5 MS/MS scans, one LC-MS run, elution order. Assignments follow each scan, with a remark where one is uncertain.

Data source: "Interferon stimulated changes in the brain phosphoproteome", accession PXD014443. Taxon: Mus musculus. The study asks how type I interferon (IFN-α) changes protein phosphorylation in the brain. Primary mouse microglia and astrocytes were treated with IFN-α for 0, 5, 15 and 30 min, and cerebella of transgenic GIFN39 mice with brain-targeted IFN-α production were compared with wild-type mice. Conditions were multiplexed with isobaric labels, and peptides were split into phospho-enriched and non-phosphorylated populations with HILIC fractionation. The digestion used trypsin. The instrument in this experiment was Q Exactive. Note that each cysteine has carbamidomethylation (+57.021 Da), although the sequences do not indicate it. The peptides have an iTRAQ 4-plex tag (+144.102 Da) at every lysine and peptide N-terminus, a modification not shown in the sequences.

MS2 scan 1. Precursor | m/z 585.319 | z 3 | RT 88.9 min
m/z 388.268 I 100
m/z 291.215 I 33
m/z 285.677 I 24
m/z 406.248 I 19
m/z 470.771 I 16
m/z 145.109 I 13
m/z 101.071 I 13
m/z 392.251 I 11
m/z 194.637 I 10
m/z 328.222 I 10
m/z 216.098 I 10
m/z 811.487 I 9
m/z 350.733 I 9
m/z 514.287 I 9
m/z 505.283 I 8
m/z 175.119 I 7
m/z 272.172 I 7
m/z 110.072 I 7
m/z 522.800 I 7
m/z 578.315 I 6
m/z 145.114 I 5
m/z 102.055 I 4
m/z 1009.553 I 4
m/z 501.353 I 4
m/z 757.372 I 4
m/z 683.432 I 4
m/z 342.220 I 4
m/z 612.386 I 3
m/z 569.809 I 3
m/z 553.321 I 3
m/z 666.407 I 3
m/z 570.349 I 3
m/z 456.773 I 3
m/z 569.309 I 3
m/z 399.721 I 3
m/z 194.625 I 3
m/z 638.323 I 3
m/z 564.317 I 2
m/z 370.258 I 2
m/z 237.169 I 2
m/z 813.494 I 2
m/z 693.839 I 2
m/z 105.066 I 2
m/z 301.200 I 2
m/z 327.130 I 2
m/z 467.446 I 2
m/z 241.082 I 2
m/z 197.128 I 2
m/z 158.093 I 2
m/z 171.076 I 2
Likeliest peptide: LEDKS(ph)ASPGLPK
Match confidence: low
Runners-up: LEDKSAS(ph)PGLPK, very low
Too few site-determining ions to place the modification firmly.
Precursor neutral mass: 1752.935 Da
Assigned peaks, assuming the first:
m/z 388.268 I 100 y2+
m/z 291.215 I 33 y1+
m/z 285.677 I 24 ?
m/z 406.248 I 19 ?
m/z 470.771 I 16 ?
m/z 145.109 I 13 intact tag
m/z 101.071 I 13 ?
m/z 392.251 I 11 ?
m/z 194.637 I 10 y2++
m/z 328.222 I 10 ?
m/z 216.098 I 10 ?
m/z 811.487 I 9 ?
m/z 350.733 I 9 ?
m/z 514.287 I 9 ?
m/z 505.283 I 8 ?
m/z 175.119 I 7 ?
m/z 272.172 I 7 ?
m/z 110.072 I 7 ?
m/z 522.800 I 7 ?
m/z 578.315 I 6 b9-H3PO4++
m/z 145.114 I 5 ?
m/z 102.055 I 4 immonium E
m/z 1009.553 I 4 ?
m/z 501.353 I 4 y3+
m/z 757.372 I 4 ?
m/z 683.432 I 4 ?
m/z 342.220 I 4 ?
m/z 612.386 I 3 ?
m/z 569.809 I 3 ?
m/z 553.321 I 3 ?
m/z 666.407 I 3 ?
m/z 570.349 I 3 ?
m/z 456.773 I 3 ?
m/z 569.309 I 3 ?
m/z 399.721 I 3 ?
m/z 194.625 I 3 ?
m/z 638.323 I 3 ?
m/z 564.317 I 2 ?
m/z 370.258 I 2 y2-H2O+
m/z 237.169 I 2 ?
m/z 813.494 I 2 y7+
m/z 693.839 I 2 ?
m/z 105.066 I 2 ?
m/z 301.200 I 2 ?
m/z 327.130 I 2 ?
m/z 467.446 I 2 ?
m/z 241.082 I 2 ?
m/z 197.128 I 2 ?
m/z 158.093 I 2 ?
m/z 171.076 I 2 ?

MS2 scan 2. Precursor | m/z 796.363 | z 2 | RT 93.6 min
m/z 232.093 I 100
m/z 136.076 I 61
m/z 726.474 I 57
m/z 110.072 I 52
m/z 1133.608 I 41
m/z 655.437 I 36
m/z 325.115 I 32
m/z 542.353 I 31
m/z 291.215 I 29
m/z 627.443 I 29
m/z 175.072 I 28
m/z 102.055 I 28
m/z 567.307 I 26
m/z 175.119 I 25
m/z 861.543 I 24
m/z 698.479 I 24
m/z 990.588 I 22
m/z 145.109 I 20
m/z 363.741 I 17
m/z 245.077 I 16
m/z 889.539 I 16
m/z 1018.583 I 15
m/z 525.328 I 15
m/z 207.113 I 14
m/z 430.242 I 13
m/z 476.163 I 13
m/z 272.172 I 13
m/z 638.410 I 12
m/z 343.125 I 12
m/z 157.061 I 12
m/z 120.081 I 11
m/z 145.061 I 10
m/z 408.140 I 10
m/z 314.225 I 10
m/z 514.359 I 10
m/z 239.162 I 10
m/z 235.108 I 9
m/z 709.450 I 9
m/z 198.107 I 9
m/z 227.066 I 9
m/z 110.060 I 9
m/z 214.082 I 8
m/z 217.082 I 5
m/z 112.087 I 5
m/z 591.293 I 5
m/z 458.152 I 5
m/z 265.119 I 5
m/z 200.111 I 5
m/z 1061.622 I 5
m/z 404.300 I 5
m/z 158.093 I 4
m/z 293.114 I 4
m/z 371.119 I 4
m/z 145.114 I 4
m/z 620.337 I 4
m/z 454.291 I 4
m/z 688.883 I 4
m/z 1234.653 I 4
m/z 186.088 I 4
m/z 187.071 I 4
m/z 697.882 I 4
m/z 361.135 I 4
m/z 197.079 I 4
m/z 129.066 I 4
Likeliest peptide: RGIAIAYEDEGS(ph)S
Match confidence: very high
Bond coverage: 6 of 12; Protein match: 2-(3-amino-3-carboxypropyl)histidine synthase subunit 2 (Dph2, Q9CR25); Location: 477-489; Precursor neutral mass: 1590.711 Da; Order not shown by the fragments: R1-A4, E10-S13
Assigned peaks:
m/z 232.093 I 100 y3-H3PO4+
m/z 136.076 I 61 immonium Y
m/z 726.474 I 57 b6+
m/z 110.072 I 52 ?
m/z 1133.608 I 41 b9+
m/z 655.437 I 36 b5+
m/z 325.115 I 32 ?
m/z 542.353 I 31 b4+
m/z 291.215 I 29 ?
m/z 627.443 I 29 a5+
m/z 175.072 I 28 y2-H3PO4+
m/z 102.055 I 28 immonium E
m/z 567.307 I 26 b9++
m/z 175.119 I 25 ?
m/z 861.543 I 24 a7+
m/z 698.479 I 24 a6+
m/z 990.588 I 22 a8+
m/z 145.109 I 20 intact tag
m/z 363.741 I 17 b6++
m/z 245.077 I 16 int(ED)
m/z 889.539 I 16 b7+
m/z 1018.583 I 15 b8+
m/z 525.328 I 15 b4-NH3+
m/z 207.113 I 14 int(AY-CO)
m/z 430.242 I 13 ?
m/z 476.163 I 13 y5-H3PO4+
m/z 272.172 I 13 ?
m/z 638.410 I 12 b5-NH3+
m/z 343.125 I 12 ?
m/z 157.061 I 12 ?
m/z 120.081 I 11 ?
m/z 145.061 I 10 ?
m/z 408.140 I 10 int(YED)
m/z 314.225 I 10 ?
m/z 514.359 I 10 a4+
m/z 239.162 I 10 ?
m/z 235.108 I 9 int(AY)
m/z 709.450 I 9 b6-NH3+
m/z 198.107 I 9 ?
m/z 227.066 I 9 int(ED-H2O)
m/z 110.060 I 9 ?
m/z 214.082 I 8 ?
m/z 217.082 I 5 int(ED-CO)
m/z 112.087 I 5 immonium R-NH3
m/z 591.293 I 5 ?
m/z 458.152 I 5 ?
m/z 265.119 I 5 int(YE-CO)
m/z 200.111 I 5 ?
m/z 1061.622 I 5 ?
m/z 404.300 I 5 ?
m/z 158.093 I 4 ?
m/z 293.114 I 4 int(YE)
m/z 371.119 I 4 ?
m/z 145.114 I 4 ?
m/z 620.337 I 4 ?
m/z 454.291 I 4 b3-NH3+
m/z 688.883 I 4 ?
m/z 1234.653 I 4 ?
m/z 186.088 I 4 ?
m/z 187.071 I 4 int(EG)
m/z 697.882 I 4 ?
m/z 361.135 I 4 y4-H3PO4+
m/z 197.079 I 4 ?
m/z 129.066 I 4 ?

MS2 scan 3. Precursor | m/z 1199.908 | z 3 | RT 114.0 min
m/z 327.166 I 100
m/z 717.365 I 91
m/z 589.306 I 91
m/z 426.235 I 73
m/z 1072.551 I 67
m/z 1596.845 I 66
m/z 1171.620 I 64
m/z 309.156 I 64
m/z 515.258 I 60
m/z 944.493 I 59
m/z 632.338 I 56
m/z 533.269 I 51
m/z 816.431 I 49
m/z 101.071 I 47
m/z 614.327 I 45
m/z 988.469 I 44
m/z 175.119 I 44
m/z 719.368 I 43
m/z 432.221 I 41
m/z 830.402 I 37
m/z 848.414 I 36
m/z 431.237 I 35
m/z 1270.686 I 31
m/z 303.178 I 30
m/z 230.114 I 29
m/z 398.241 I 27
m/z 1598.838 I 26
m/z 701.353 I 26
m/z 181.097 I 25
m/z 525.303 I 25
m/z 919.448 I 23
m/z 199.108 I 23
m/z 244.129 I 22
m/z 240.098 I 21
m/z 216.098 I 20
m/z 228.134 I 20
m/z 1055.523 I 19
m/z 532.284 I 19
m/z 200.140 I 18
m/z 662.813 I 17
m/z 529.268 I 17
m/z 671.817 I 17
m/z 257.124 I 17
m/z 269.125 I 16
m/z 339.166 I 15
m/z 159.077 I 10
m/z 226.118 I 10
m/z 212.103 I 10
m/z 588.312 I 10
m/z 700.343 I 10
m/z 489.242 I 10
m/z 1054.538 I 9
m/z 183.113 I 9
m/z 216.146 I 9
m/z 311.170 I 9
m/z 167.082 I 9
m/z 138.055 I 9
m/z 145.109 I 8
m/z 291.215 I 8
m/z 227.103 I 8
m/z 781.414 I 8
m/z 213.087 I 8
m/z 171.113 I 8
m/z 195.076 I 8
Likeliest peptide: ASETVSEAS(ph)PSSTASQTGVPTQVVQQVQGTQQR
Match confidence: high
Bond coverage: 19 of 32; Precursor neutral mass: 3596.702 Da; Order not shown by the fragments: S9-V19, P20-Q22
Assigned peaks:
m/z 327.166 I 100 int(PTQ)
m/z 717.365 I 91 y6+
m/z 589.306 I 91 y5+
m/z 426.235 I 73 int(VPTQ)
m/z 1072.551 I 67 y9+
m/z 1596.845 I 66 y14+
m/z 1171.620 I 64 y10+
m/z 309.156 I 64 int(PTQ-H2O)
m/z 515.258 I 60 b4-H2O+
m/z 944.493 I 59 y8+
m/z 632.338 I 56 b5+
m/z 533.269 I 51 b4+
m/z 816.431 I 49 y7+
m/z 101.071 I 47 immonium Q
m/z 614.327 I 45 b5-H2O+
m/z 988.469 I 44 b9-H3PO4+
m/z 175.119 I 44 y1+
m/z 719.368 I 43 b6+
m/z 432.221 I 41 b3+
m/z 830.402 I 37 b7-H2O+
m/z 848.414 I 36 b7+
m/z 431.237 I 35 y3+
m/z 1270.686 I 31 y11+
m/z 303.178 I 30 b2+
m/z 230.114 I 29 int(QT)
m/z 398.241 I 27 ?
m/z 1598.838 I 26 ?
m/z 701.353 I 26 b6-H2O+
m/z 181.097 I 25 int(PT-H2O)
m/z 525.303 I 25 int(PTQVV)
m/z 919.448 I 23 b8+
m/z 199.108 I 23 int(PT)
m/z 244.129 I 22 ?
m/z 240.098 I 21 ?
m/z 216.098 I 20 int(SQ)
m/z 228.134 I 20 int(QV)
m/z 1055.523 I 19 y9-NH3+
m/z 532.284 I 19 y4+
m/z 200.140 I 18 int(QV-CO)
m/z 662.813 I 17 ?
m/z 529.268 I 17 ?
m/z 671.817 I 17 ?
m/z 257.124 I 17 int(QQ)
m/z 269.125 I 16 ?
m/z 339.166 I 15 ?
m/z 159.077 I 10 int(AS)
m/z 226.118 I 10 ?
m/z 212.103 I 10 int(QT-H2O)
m/z 588.312 I 10 ?
m/z 700.343 I 10 y6-NH3+
m/z 489.242 I 10 ?
m/z 1054.538 I 9 y9-H2O+
m/z 183.113 I 9 ?
m/z 216.146 I 9 b1+
m/z 311.170 I 9 ?
m/z 167.082 I 9 ?
m/z 138.055 I 9 ?
m/z 145.109 I 8 intact tag
m/z 291.215 I 8 ?
m/z 227.103 I 8 ?
m/z 781.414 I 8 ?
m/z 213.087 I 8 ?
m/z 171.113 I 8 int(PT-CO)
m/z 195.076 I 8 ?

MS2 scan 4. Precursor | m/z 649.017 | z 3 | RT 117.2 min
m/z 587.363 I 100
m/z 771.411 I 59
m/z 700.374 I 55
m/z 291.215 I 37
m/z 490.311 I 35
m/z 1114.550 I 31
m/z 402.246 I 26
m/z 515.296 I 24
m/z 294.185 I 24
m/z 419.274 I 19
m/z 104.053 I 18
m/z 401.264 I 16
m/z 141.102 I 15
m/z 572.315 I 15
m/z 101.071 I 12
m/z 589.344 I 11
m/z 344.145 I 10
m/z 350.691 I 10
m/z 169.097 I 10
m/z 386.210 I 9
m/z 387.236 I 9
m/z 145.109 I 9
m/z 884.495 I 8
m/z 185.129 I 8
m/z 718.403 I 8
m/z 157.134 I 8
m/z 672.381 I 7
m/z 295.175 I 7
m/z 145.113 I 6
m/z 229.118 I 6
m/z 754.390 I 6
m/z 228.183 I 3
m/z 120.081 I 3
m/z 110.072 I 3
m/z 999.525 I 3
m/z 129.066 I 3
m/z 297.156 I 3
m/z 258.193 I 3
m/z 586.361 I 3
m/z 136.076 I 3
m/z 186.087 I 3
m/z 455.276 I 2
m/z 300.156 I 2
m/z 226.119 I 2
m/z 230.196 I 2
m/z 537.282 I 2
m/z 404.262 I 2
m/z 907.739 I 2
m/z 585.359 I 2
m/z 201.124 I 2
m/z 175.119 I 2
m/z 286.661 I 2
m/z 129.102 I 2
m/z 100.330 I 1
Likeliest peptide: LEQGQAIDDLMPAQK
Match confidence: very high
Bond coverage: 14 of 14; Protein match: Creatine kinase B-type (Ckb, Q04447); Location: 367-381; Precursor neutral mass: 1944.029 Da; Order not shown by the fragments: none
Assigned peaks:
m/z 587.363 I 100 y4+
m/z 771.411 I 59 b6+
m/z 700.374 I 55 b5+
m/z 291.215 I 37 y1+
m/z 490.311 I 35 y3+
m/z 1114.550 I 31 b9+
m/z 402.246 I 26 y2-NH3+
m/z 515.296 I 24 b3+
m/z 294.185 I 24 y4++
m/z 419.274 I 19 y2+
m/z 104.053 I 18 immonium M
m/z 401.264 I 16 y2-H2O+
m/z 141.102 I 15 int(PA-CO)
m/z 572.315 I 15 b4+
m/z 101.071 I 12 immonium Q
m/z 589.344 I 11 ?
m/z 344.145 I 10 int(IDD)
m/z 350.691 I 10 ?
m/z 169.097 I 10 int(PA)
m/z 386.210 I 9 ?
m/z 387.236 I 9 b2+
m/z 145.109 I 9 intact tag
m/z 884.495 I 8 b7+
m/z 185.129 I 8 int(AI)
m/z 718.403 I 8 y5+
m/z 157.134 I 8 int(AI-CO)
m/z 672.381 I 7 a5+
m/z 295.175 I 7 ?
m/z 145.113 I 6 ?
m/z 229.118 I 6 int(ID)
m/z 754.390 I 6 b6-NH3+
m/z 228.183 I 3 ?
m/z 120.081 I 3 ?
m/z 110.072 I 3 ?
m/z 999.525 I 3 b8+
m/z 129.066 I 3 ?
m/z 297.156 I 3 int(PAQ)
m/z 258.193 I 3 b1+
m/z 586.361 I 3 ?
m/z 136.076 I 3 ?
m/z 186.087 I 3 int(QG)
m/z 455.276 I 2 ?
m/z 300.156 I 2 int(AID)
m/z 226.119 I 2 ?
m/z 230.196 I 2 a1+
m/z 537.282 I 2 ?
m/z 404.262 I 2 ?
m/z 907.739 I 2 ?
m/z 585.359 I 2 ?
m/z 201.124 I 2 int(ID-CO)
m/z 175.119 I 2 ?
m/z 286.661 I 2 ?
m/z 129.102 I 2 ?
m/z 100.330 I 1 ?

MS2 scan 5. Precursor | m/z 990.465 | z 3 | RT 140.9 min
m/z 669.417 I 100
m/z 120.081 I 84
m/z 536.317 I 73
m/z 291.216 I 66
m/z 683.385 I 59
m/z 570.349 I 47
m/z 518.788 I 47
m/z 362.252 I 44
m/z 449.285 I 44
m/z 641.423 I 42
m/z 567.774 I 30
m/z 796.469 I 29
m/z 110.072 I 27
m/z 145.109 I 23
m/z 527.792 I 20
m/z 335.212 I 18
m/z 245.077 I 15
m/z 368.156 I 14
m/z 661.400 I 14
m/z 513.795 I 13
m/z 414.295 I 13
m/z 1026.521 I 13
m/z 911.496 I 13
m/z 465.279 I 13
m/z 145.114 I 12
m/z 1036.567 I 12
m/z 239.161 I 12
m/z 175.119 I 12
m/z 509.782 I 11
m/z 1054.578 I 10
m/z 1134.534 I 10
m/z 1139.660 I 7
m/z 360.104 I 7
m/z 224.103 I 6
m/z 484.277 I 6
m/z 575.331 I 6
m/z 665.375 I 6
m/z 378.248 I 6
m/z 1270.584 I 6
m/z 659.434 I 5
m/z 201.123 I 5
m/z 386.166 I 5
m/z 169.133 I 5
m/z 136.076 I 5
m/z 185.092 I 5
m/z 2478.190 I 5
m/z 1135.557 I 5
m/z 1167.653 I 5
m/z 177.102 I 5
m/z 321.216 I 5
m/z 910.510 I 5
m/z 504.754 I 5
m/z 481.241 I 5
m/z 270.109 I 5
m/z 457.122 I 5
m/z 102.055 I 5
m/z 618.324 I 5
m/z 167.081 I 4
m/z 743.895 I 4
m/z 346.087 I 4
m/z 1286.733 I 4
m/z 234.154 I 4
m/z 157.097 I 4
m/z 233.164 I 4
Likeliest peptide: IRSS(ph)VPSGGSLFGDDEDDDLFSSAK
Match confidence: moderate
Runners-up: IRS(ph)SVPSGGSLFGDDEDDDLFSSAK, very low
Too few site-determining ions to place the modification firmly.
Protein match: WASH complex subunit 2 (Washc2, Q6PGL7); Location: 864-888; Precursor neutral mass: 2968.373 Da
Assigned peaks, assuming the first:
m/z 669.417 I 100 b5-H3PO4+
m/z 120.081 I 84 immonium F
m/z 536.317 I 73 y4+
m/z 291.216 I 66 y1+
m/z 683.385 I 59 y5+
m/z 570.349 I 47 b4-H3PO4+
m/z 518.788 I 47 ?
m/z 362.252 I 44 y2+
m/z 449.285 I 44 y3+
m/z 641.423 I 42 ?
m/z 567.774 I 30 b10-H2O++
m/z 796.469 I 29 y6+
m/z 110.072 I 27 ?
m/z 145.109 I 23 intact tag
m/z 527.792 I 20 b10-H3PO4++
m/z 335.212 I 18 b5-H3PO4++
m/z 245.077 I 15 int(DE)
m/z 368.156 I 14 ?
m/z 661.400 I 14 ?
m/z 513.795 I 13 ?
m/z 414.295 I 13 b2+
m/z 1026.521 I 13 y8+
m/z 911.496 I 13 y7+
m/z 465.279 I 13 ?
m/z 145.114 I 12 ?
m/z 1036.567 I 12 ?
m/z 239.161 I 12 ?
m/z 175.119 I 12 ?
m/z 509.782 I 11 ?
m/z 1054.578 I 10 b10-H3PO4+
m/z 1134.534 I 10 b10-H2O+
m/z 1139.660 I 7 ?
m/z 360.104 I 7 int(DDE)
m/z 224.103 I 6 ?
m/z 484.277 I 6 b9-H3PO4++
m/z 575.331 I 6 ?
m/z 665.375 I 6 y5-H2O+
m/z 378.248 I 6 ?
m/z 1270.584 I 6 y10+
m/z 659.434 I 5 ?
m/z 201.123 I 5 int(SL)
m/z 386.166 I 5 int(PSGGS)
m/z 169.133 I 5 ?
m/z 136.076 I 5 ?
m/z 185.092 I 5 int(PS)
m/z 2478.190 I 5 ?
m/z 1135.557 I 5 ?
m/z 1167.653 I 5 b11-H3PO4+
m/z 177.102 I 5 ?
m/z 321.216 I 5 ?
m/z 910.510 I 5 ?
m/z 504.754 I 5 b8++
m/z 481.241 I 5 ?
m/z 270.109 I 5 ?
m/z 457.122 I 5 ?
m/z 102.055 I 5 immonium E
m/z 618.324 I 5 ?
m/z 167.081 I 4 int(PS-H2O)
m/z 743.895 I 4 b14-H3PO4++
m/z 346.087 I 4 int(DDD)
m/z 1286.733 I 4 ?
m/z 234.154 I 4 ?
m/z 157.097 I 4 int(PS-CO)
m/z 233.164 I 4 ?